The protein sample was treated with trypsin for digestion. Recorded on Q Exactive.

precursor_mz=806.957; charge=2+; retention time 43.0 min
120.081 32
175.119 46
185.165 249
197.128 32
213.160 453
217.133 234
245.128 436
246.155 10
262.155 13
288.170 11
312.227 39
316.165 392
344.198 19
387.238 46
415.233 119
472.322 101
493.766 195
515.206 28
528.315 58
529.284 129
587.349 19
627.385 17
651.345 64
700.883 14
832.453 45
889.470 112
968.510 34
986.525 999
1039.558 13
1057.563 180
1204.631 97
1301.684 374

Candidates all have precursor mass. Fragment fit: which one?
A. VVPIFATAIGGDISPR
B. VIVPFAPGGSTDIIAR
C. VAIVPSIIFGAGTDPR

Candidate B, VIVPFAPGGSTDIIAR. Matched ions (b and y): 7 for A, 17 for B and 1 for C.

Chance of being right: 99%
Annotated peaks:
y10+ 986.525
b2+ 213.160
PF internal 245.128
PFA internal 316.165
y13+ 1301.684
a2+ 185.165
PF-CO internal 217.133
y10++ 493.766
y11+ 1057.563
y11++ 529.284
VPFA internal 415.233
y9+ 889.470
y4+ 472.322
y12+ 1204.631
y13++ 651.345
y1+ 175.119
y8+ 832.453
b3+ 312.227
y10-H2O+ 968.510
VP internal 197.128
immonium F 120.081
PGGSTD internal 515.206
y5+ 587.349
VPF internal 344.198
b6+ 627.385
y14++ 700.883
y11-H2O+ 1039.558
y2+ 246.155